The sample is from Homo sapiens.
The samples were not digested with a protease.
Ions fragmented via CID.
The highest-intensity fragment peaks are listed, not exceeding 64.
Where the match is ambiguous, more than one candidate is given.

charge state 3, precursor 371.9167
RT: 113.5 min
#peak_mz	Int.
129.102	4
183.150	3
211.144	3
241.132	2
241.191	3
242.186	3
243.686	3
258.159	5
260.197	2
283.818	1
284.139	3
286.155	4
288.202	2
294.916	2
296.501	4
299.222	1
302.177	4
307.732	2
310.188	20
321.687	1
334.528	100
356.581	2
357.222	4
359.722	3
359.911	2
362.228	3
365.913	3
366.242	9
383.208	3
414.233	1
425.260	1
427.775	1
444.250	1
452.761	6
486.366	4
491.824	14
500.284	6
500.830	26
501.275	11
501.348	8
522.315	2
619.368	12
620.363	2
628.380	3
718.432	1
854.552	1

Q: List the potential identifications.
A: TRLEKLLKL [very strong]

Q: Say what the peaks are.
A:
241.132 → b2-NH3
242.186 → y2-H2O
243.686 → y4++
258.159 → b2
260.197 → y2
299.222 → y5-NH3++
307.732 → y5++
362.228 → b6-H2O++
365.913 → p-H2O+++
366.242 → p-NH3+++
427.775 → b7++
486.366 → y4
491.824 → b8++
500.284 → b4
628.380 → b5
854.552 → b7
Looks chimeric with: LPWVPPHLR [z=3] - b2 211.144, y2 288.202, y3 425.260, y4 522.315, y5 619.368, y6 718.432